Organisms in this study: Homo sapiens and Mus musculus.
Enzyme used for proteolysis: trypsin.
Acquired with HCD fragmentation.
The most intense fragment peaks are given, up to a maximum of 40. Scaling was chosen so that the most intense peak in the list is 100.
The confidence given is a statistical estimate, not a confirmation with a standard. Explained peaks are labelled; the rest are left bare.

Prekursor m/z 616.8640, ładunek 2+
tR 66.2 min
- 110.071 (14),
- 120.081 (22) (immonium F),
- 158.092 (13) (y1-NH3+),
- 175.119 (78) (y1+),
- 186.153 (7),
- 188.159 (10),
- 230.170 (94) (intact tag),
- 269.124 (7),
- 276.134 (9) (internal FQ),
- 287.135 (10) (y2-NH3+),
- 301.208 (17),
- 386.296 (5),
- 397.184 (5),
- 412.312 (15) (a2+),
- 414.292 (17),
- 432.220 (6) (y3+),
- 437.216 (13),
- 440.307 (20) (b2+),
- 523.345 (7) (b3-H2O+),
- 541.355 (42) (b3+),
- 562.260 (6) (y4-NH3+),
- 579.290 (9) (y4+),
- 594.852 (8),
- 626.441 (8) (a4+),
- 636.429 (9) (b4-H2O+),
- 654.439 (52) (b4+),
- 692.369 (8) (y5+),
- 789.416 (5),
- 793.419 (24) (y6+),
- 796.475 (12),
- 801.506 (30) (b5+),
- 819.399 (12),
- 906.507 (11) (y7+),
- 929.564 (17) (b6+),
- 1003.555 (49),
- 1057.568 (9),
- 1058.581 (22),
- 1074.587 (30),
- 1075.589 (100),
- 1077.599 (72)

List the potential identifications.
1. [TMT6plex]-PITIFQER [99%]

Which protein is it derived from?
Glyceraldehyde-3-phosphate dehydrogenase (GAPDH, P04406, Homo sapiens), residues 73 to 80 (shared; other genes: 3).

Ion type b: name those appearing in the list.
b2, b3, b4, b5 and b6.

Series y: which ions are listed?
y1, y3, y4, y5, y6 and y7.